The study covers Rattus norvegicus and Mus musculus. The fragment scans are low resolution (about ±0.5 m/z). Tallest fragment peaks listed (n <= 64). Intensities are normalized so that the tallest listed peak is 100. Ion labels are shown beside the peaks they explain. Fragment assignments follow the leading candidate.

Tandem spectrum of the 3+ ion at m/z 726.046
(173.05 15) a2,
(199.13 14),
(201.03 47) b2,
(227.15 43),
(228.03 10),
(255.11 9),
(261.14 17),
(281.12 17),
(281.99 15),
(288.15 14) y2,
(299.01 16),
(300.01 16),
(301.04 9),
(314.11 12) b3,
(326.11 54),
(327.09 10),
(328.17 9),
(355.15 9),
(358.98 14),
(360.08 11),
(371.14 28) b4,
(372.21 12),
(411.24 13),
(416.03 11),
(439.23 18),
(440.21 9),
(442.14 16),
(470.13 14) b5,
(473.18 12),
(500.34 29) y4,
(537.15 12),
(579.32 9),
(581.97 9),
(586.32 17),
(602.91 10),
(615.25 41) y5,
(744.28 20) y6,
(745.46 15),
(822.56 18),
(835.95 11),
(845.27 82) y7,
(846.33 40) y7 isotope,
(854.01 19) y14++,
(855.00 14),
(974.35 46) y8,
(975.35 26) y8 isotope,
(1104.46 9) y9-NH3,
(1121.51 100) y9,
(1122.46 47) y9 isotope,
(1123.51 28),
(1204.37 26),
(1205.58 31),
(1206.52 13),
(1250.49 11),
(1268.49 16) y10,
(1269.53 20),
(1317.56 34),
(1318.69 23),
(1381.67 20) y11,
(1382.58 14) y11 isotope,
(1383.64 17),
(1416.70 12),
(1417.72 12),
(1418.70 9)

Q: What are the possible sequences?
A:
* AELGVPEVLM[Oxidation]FETEDLVLR 99%